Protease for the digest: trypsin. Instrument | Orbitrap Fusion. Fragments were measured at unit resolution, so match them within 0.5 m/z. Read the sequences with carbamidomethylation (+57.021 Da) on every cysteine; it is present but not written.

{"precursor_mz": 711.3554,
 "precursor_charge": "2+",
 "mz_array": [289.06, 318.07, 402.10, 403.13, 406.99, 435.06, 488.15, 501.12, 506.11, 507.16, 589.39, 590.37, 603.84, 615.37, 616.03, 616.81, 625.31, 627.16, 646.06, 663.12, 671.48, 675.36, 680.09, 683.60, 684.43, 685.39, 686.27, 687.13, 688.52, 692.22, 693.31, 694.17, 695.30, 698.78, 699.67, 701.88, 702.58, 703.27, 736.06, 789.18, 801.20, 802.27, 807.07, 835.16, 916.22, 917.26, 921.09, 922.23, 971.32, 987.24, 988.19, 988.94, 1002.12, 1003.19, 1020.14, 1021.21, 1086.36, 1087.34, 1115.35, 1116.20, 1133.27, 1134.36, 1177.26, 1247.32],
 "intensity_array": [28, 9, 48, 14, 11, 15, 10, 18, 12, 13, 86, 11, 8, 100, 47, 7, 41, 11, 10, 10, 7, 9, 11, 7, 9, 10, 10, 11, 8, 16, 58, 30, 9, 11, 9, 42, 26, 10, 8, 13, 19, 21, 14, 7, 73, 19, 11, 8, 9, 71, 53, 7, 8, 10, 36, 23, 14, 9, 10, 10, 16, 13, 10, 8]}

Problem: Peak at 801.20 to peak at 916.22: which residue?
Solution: Gap 115.02: aspartate (D), residue mass 115.03.

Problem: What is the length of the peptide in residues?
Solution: Length: 13 residues.

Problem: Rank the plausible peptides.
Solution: ATYVADDANVLNR
Confidence: 99%
Alternatives: none found

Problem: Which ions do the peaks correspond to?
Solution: y2 289.06, y3 402.10, y3 isotope 403.13, a4 406.99, b4 435.06, b5-H2O 488.15, y4 501.12, b5 506.11, y11++ 625.31, y6 686.27, precursor-H2O++ 701.88, b7 736.06, b8-H2O 789.18, y7 801.20, b8 807.07, y8 916.22, y8 isotope 917.26, b9 921.09, b9 isotope 922.23, y9 987.24, y9 isotope 988.19, b10-H2O 1002.12, b10-NH3 1003.19, b10 1020.14, b10 isotope 1021.21, y10 1086.36, y10 isotope 1087.34, b11-H2O 1115.35, b11 1133.27, b11 isotope 1134.36, b12 1247.32

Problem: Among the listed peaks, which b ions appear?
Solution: b4, b5, b7, b8, b9, b10, b11 and b12.